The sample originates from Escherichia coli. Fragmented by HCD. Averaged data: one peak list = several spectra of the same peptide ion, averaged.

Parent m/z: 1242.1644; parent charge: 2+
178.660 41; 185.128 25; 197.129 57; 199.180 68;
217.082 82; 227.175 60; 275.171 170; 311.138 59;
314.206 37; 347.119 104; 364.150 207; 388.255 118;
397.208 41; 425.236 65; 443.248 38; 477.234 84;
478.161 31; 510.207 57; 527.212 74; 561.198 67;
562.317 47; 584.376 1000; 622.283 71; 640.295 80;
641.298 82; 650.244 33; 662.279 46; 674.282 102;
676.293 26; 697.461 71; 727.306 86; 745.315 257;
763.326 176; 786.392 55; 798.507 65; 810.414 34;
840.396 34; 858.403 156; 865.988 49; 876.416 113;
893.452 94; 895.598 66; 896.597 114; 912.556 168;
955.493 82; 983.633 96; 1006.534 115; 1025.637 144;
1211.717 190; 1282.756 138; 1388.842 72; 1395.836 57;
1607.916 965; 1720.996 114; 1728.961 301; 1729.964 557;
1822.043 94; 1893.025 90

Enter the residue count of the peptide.
Residue count: 24.

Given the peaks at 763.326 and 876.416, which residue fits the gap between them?
Gap 113.090: leucine or isoleucine (L/I), residue mass 113.084.

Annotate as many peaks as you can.
* 275.171 = y3 +GAK
* 388.255 = y4 +I
* 584.376 = y6 +PV
* 697.461 = y7 +I
* 798.507 = y8 +T
* 912.556 = y9 +N
* 1025.637 = y10 +L
* 1211.717 = y11 +W
* 1282.756 = y12 +A
* 1395.836 = y13 +L
* 1607.916 = y15 +PD
* 1720.996 = y16 +L
* 1822.043 = y17 +T
* 185.128 = b2 +AI
* 662.279 = b7
* 763.326 = b8 +T
* 876.416 = b9 +L
* 745.315 = b8-H2O
* 858.403 = b9-H2O
* 197.129 = internal PV
* 347.119 = internal SSGD
* 397.208 = internal PDLA

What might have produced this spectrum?
AISSGDMTLPDLAWLNTIPVIGAK (prob. 0.99)

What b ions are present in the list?
b2, b7, b8 and b9.

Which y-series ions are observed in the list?
y3, y4, y6, y7, y8, y9, y10, y11, y12, y13, y15, y16 and y17.

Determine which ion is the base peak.
The identity of the m/z 584.376 peak is y6: the last 6 residues (PVIGAK), charge 1+.